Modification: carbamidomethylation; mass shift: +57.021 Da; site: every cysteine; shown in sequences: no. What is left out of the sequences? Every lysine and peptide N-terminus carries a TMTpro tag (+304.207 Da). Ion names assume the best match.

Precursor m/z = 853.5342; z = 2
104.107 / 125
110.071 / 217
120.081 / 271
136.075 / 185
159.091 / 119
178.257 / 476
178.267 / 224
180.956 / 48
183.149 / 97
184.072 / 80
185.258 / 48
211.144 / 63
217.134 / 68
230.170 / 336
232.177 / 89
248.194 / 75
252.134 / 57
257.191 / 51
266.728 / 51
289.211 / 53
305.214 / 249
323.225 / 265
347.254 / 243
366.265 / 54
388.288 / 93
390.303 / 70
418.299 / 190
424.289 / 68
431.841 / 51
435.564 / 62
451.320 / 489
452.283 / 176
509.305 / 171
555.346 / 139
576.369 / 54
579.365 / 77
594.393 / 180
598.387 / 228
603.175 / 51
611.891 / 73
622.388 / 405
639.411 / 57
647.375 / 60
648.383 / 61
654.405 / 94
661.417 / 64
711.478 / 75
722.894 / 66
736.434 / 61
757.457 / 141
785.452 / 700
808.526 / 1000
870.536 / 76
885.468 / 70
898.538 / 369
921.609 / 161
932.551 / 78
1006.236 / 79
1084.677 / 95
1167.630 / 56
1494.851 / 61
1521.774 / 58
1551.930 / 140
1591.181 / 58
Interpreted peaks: y1 +K (451.320) | y2 +F (598.387) | y3 +L (711.478) | y4 +P (808.526) | y5 +L (921.609) | y6 +Y (1084.677) | b1 +F (452.283) | b2 +G (509.305) | b3 +L (622.388) | b4 +Y (785.452) | b5 +L (898.538) | a1 (424.289) | a3 (594.393) | a4 (757.457) | a5 (870.536) | int LP-CO (183.149) | int LP (211.144) | immonium F (120.081) | immonium Y (136.075) | tag ion (305.214)
Peptide matches:
* FGLYLPLFK (confidence 0.99)
Modified residues: only the fixed ones
Molecular formula: C74[13C]14H134N12[15N]4O17
Monoisotopic mass: 1705.0464 Da
Cleavages seen: 8 of 8
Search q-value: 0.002
Protein match: Electrogenic aspartate/glutamate antiporter SLC25A13, mitochondrial (Slc25a13, Q9QXX4)
Protein's organism: Mus musculus
Order not fixed by the main ion series: none

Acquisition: Organism of origin: Mus musculus. Recorded for this sample: material: heart. Protease used: trypsin. The peptide ions were fragmented by HCD; the mass spectrometer was Orbitrap Fusion Lumos.